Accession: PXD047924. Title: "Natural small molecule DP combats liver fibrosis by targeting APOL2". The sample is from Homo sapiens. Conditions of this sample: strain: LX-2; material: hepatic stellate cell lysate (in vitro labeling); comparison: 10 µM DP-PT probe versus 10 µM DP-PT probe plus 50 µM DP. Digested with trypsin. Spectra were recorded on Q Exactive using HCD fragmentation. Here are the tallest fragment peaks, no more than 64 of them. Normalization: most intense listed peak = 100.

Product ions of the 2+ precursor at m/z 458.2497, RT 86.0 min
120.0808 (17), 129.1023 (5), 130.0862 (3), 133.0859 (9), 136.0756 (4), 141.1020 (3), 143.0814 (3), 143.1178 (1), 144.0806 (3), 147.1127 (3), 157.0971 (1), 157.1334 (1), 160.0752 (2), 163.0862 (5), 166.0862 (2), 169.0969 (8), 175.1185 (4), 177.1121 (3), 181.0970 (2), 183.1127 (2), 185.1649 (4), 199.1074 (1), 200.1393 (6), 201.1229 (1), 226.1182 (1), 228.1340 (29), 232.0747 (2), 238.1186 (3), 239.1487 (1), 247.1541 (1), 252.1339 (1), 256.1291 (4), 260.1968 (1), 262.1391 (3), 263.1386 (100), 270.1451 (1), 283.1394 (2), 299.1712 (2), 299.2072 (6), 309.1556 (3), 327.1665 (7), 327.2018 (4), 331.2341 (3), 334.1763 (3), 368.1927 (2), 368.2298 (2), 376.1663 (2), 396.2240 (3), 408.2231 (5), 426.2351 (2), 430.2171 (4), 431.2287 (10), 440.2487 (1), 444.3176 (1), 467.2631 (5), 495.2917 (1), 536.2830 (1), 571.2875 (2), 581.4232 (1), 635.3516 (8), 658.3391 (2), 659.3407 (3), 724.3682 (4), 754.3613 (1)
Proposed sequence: GGLVGTPAPF - high
Calculated mass: 914.4862 Da
Explained intensity: 69%
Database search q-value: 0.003
Protein's organism: Homo sapiens
Labelled peaks:
* 120.0808 = imm(F)
* 129.1023 = internal-VG-CO
* 141.1020 = internal-PA-CO
* 157.0971 = internal-VG
* 166.0862 = y1
* 169.0969 = internal-PA
* 181.0970 = internal-TP-H2O
* 199.1074 = internal-TP
* 200.1393 = a3
* 228.1340 = b3
* 238.1186 = internal-GTP-H2O
* 252.1339 = internal-TPA-H2O
* 256.1291 = internal-GTP
* 263.1386 = y2
* 270.1451 = internal-TPA
* 299.2072 = a4
* 327.1665 = internal-GTPA
* 327.2018 = b4
* 334.1763 = y3
* 431.2287 = y4
* 467.2631 = b6-H2O
* 571.2875 = y6-H2O
* 635.3516 = b8-H2O